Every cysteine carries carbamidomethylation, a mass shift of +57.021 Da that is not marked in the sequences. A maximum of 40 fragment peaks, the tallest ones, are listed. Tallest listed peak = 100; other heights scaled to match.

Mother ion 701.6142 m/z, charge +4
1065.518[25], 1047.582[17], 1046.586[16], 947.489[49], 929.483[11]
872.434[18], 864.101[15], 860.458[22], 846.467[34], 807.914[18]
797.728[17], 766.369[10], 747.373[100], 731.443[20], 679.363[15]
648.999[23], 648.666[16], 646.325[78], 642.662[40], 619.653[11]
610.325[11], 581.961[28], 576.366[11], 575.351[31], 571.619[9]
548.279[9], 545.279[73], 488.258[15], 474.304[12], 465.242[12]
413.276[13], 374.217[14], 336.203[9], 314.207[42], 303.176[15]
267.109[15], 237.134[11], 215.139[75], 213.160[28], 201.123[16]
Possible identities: {"TIVVHEGVDDLGKGGHELSLTTGNAGAR": "almost certain"}
Modified residues: none | Formula: C118H195N37O42 | Theoretical neutral mass: 2802.4260 Da | Intensity explained: 72% | Backbone bonds with an ion: 14 of 27 | Source protein: Superoxide dismutase [Cu-Zn] (TRIADDRAFT_38351, B3S9R7) | Neutral mass: 2802.428 Da | Residues the ladder does not order: T1-I2, H5-D10, L11-H16, G26-R28
Ions assigned: 747.373: y8 | 646.325: y7 | 215.139: b2 | 545.279: y6 | 947.489: y10 | 314.207: b3 | 581.961: b17^3 | 1065.518: b10 | 648.999: b19^3 13C | 860.458: y9 | 872.434: b17^2 | 807.914: b16^2 | 797.728: y24^3 | 648.666: b19^3 | 201.123: internal-LS | 488.258: y5 | 303.176: y3 | 267.109: internal-HE | 374.217: y4 | 413.276: b4 | 465.242: y10-H2O^2 | 929.483: y10-H2O | 619.653: b18^3 | 237.134: internal-VH | 336.203: internal-VVH
Looks chimeric with: VIISPTDDTISIDGVTSLVR [z=3] - 213.160: b2 | 474.304: y4 | 575.351: y5 | 731.443: y7 | 846.467: y8 | 1046.586: y10

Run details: Source organism: Trichoplax sp. H2. Experimental condition: material: whole animals. enzyme=trypsin. The spectra come from Q Exactive, and fragmentation was by HCD.